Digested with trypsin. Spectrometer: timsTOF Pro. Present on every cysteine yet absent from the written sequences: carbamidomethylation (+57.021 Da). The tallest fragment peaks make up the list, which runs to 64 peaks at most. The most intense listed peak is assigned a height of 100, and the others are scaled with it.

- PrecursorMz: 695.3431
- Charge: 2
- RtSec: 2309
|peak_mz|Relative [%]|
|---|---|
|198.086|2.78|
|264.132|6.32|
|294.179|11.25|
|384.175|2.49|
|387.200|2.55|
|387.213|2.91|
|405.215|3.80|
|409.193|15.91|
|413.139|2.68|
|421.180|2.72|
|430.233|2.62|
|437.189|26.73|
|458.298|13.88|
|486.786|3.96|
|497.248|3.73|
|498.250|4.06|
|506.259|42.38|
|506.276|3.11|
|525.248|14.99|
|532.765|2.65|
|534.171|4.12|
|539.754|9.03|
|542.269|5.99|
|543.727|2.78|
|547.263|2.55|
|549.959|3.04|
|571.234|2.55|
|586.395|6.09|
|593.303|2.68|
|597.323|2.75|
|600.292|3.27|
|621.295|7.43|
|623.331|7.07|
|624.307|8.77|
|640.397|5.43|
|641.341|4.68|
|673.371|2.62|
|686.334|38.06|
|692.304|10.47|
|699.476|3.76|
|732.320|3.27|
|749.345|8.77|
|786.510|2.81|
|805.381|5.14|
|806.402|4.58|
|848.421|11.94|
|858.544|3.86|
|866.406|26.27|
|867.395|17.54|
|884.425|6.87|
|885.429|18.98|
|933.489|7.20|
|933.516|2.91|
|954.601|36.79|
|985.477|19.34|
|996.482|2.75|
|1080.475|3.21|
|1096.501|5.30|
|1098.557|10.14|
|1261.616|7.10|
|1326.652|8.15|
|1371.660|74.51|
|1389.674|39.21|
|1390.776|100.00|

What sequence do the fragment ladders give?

The precursor, m/z 695.3431 with charge state 2+, has neutral mass 1388.672 Da.

y series | from C-terminus | start H2O + H+ (19.018):
y2 294.179: +275.161 = a mass that would fit F + K
y4 506.259: +212.080 = a mass that would fit D + P
y5 621.295: +115.036 = D
y6 749.345: +128.050 = Q
y7 848.421: +99.076 = V
y8 985.477: +137.056 = H
y9 1098.557: +113.080 = L/I
y10 1261.616: +163.059 = Y
Beyond the last y ion, up to the whole peptide (MH+): 128.06 = Q

b ions: N-terminus first, starting mass one proton (1.007):
b? 405.215: +404.208 = residues not identified by this step
b? 542.269: +137.054 = H
b? 641.341: +99.072 = V
b? 884.425: +243.084 = a mass that would fit D + Q, or E + N, or G + W
b? 1096.501: +212.076 = a mass that would fit D + P
MH+ - H2O - last b ion: 275.17 = a mass that would fit F + K

From these steps alone: QYLHVQD(212.076 Da)(275.161 Da). I and L are not distinguished.

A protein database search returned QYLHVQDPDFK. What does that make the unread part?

- PD: calculated 212.080, observed 212.076
- FK: calculated 275.163, observed 275.161
The whole peptide comes to 1388.672 Da, against 1388.672 measured.

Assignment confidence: secure, 99%
Assignments:
264.132 → a2
294.179 → y2
387.200 → b3-H2O
405.215 → b3
506.259 → y4
525.248 → b4-NH3
539.754 → b9-H2O++
542.269 → b4
621.295 → y5
623.331 → b5-H2O
624.307 → b5-NH3
641.341 → b5
686.334 → prec-H2O++
732.320 → y6-NH3
749.345 → y6
848.421 → y7
866.406 → b7-H2O
867.395 → b7-NH3
884.425 → b7
985.477 → y8
1096.501 → b9
1098.557 → y9
1261.616 → y10
1389.674 → prec